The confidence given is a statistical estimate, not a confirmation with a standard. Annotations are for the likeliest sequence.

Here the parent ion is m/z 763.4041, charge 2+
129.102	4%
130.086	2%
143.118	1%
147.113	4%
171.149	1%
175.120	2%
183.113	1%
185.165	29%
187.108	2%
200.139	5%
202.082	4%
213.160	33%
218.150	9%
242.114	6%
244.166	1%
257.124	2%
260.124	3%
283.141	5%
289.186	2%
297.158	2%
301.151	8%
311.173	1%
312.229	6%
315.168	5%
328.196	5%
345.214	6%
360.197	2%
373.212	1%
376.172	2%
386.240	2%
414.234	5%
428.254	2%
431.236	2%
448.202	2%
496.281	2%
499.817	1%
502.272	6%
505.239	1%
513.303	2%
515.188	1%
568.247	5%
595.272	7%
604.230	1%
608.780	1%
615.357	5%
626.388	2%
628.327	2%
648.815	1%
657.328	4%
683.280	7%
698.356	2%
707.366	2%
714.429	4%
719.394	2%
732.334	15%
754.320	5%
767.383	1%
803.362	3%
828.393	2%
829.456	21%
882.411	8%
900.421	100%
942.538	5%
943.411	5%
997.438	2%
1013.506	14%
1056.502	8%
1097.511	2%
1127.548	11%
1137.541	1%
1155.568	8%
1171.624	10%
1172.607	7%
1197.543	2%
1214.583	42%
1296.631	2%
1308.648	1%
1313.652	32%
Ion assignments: 900.421 y8; 1214.583 y11; 213.160 b2; 1313.652 y12; 185.165 a2; 732.334 y6; 1013.506 y9; 1127.548 y10; 218.150 y2; 882.411 y8-H2O; 301.151 internal VSN; 683.280 internal PAHFDD; 595.272 y5; 312.229 b3; 283.141 internal VSN-H2O; 315.168 y3-H2O; 414.234 internal VSNL; 200.139 y2-H2O; 202.082 internal SN; 129.102 y1-H2O; 147.113 y1; 657.328 y12 2+; 803.362 y7; 513.303 b5; 1296.631 y12-NH3; 448.202 y4; 626.388 b6; 130.086 y1-NH3; 496.281 b5-NH3; 698.356 y13-NH3 2+; 187.108 internal VS; 515.188 internal HFDD; 648.815 y12-NH3 2+; 1308.648 b12
Peptide candidates:
1. LVVSNLPAHFDDAK 99%
Elemental formula: C69H108N18O21; Intensity explained: 71%; Backbone bonds with an ion: 11 of 13; From protein: RNA-binding protein 28 (LOC113500134, A0A7E5W7H9); Protein's organism: Trichoplusia ni; Precursor neutral mass: 1524.794 Da; Order not fixed by the main ion series: L1-V2

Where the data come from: Species in the dataset: Spodoptera frugiperda and Trichoplusia ni. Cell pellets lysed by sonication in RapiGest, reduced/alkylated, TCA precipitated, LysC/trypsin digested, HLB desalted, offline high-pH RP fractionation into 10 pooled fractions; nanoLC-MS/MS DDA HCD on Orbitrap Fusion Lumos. Sample details: strain: High Five; material: cells; extract: tryptic peptides, high pH reversed-phase prefractionated; method: MaxQuant Andromeda peak list, HCD FTMS. Cleavage enzyme: trypsin. Processing: isotope clusters collapsed and converted to charge 1; other peaks left as measured.